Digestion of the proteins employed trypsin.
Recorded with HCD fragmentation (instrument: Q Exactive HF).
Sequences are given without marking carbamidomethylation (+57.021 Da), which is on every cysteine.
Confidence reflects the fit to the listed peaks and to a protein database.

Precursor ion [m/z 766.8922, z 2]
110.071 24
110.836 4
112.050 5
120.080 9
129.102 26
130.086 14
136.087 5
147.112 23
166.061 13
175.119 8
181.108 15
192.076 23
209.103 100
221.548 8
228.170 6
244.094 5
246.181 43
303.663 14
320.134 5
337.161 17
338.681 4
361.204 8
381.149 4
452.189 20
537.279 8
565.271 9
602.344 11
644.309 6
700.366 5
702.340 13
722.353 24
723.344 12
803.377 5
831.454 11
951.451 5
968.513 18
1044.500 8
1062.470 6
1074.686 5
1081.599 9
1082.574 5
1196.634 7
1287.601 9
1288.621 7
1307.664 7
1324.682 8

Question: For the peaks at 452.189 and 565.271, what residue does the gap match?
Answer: The residue mass of leucine or isoleucine (L/I) is 113.084, which matches the gap of 113.082.

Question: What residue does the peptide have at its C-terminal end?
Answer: Residue: lysine (K).

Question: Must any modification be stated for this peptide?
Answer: No modification to report.

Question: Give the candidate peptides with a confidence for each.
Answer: AHQDIHTQLQDVK
ID confidence: secure

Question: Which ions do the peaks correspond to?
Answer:
110.071 → imm H
129.102 → y1-H2O
130.086 → y1-NH3
147.112 → y1
181.108 → a2
209.103 → b2
228.170 → y2-H2O
244.094 → QD internal
246.181 → y2
320.134 → b3-NH3
337.161 → b3
361.204 → y3
381.149 → HQD internal
452.189 → b4
537.279 → a5
565.271 → b5
602.344 → y5
644.309 → b11²⁺
803.377 → b7
831.454 → y7
968.513 → y8
1081.599 → y9
1196.634 → y10
1287.601 → b11
1307.664 → y11-NH3
1324.682 → y11

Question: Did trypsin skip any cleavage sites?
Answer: No.

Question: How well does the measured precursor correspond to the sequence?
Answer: Expected m/z 766.8944; deviation -2.9 ppm.